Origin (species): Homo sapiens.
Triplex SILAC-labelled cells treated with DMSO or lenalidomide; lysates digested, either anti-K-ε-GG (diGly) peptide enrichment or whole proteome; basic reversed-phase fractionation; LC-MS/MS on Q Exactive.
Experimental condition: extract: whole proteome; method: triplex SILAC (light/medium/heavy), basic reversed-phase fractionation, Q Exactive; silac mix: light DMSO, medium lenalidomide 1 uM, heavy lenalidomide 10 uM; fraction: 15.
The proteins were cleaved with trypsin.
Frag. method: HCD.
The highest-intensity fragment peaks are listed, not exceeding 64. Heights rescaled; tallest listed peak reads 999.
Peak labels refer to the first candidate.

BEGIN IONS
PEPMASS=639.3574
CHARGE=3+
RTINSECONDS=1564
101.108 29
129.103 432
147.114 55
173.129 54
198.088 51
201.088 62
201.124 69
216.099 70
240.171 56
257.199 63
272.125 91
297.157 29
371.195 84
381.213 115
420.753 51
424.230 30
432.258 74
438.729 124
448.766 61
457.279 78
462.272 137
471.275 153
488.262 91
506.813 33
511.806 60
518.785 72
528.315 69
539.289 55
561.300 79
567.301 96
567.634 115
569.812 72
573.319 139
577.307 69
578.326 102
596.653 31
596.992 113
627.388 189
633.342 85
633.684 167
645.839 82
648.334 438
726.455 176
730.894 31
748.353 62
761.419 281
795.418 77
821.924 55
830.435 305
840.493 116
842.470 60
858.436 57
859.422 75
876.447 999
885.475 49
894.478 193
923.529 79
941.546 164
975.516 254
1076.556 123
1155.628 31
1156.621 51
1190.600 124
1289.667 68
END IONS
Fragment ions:
147.114  y1 +K
432.258  y3 +RE
561.300  y4 +E
648.334  y5 +S
761.419  y6 +I
381.213  y6^2+
876.447  y7 +D
438.729  y7^2+
975.516  y8 +V
488.262  y8^2+
1076.556  y9 +T
1190.600  y10 +N
1289.667  y11 +V
830.435  y15^2+
894.478  y16^2+ +K
596.653  y16^3+
257.199  b2 +KK
129.103  b2^2+
457.279  b4 +AE
528.315  b5 +A
627.388  b6 +V
726.455  b7 +V
840.493  b8 +N
420.753  b8^2+
941.546  b9 +T
471.275  b9^2+
1155.628  b11 +VD
578.326  b11^2+
885.475  b16^2+
858.436  y7-H2O
859.422  y7-NH3
821.924  y15-NH3^2+
240.171  b2-NH3
923.529  b9-H2O
462.272  b9-H2O^2+
511.806  b10-H2O^2+
569.812  b11-NH3^2+
101.108  a1
633.684  precursor-NH3^3+
173.129  int(TV-CO)
198.088  int(NT-H2O)
201.088  int(AE)
201.124  int(TV)
216.099  int(NT)
272.125  int(AEA)
371.195  int(AEAV)
Best match: KKAEAVVNTVDISEREK (confidence 0.99)
Modified residues: none
Calculated mass: 1915.0375 Da
Intensity explained: 83%
From protein: pre-rRNA 2'-O-ribose RNA methyltransferase FTSJ3 (FTSJ3, Q8IY81)
Organism: Homo sapiens
Neutral mass: 1915.050 Da